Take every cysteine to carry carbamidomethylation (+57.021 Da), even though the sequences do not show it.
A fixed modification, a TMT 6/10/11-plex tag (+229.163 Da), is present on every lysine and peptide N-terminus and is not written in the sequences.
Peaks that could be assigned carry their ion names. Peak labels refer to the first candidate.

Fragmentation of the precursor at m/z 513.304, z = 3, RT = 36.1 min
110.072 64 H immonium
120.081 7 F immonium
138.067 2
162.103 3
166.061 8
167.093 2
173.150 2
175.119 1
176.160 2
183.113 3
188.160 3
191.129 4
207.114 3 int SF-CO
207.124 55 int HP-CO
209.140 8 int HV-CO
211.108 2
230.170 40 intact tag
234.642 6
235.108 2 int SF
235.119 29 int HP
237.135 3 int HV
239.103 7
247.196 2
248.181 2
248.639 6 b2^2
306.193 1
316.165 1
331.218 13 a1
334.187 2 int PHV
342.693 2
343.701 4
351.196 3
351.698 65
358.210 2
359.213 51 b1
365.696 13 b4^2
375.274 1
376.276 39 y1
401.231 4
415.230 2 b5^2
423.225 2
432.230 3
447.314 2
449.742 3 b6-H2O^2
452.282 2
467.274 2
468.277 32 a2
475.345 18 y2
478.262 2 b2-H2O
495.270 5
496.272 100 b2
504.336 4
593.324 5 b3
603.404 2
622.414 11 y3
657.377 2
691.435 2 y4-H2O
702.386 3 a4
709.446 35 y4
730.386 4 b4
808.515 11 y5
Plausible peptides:
1. EHPHVSFVK, 99%
PTMs: only the fixed ones; Chemical formula: C66[13C]8H114N16[15N]2O17; Calculated monoisotopic mass: 1536.8818 Da; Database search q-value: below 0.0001; Taxon: Mus musculus; Measured neutral mass: 1536.890 Da

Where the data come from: The sample was taken from Mus musculus. The proteins were cleaved with trypsin. Data acquired on Q Exactive HF.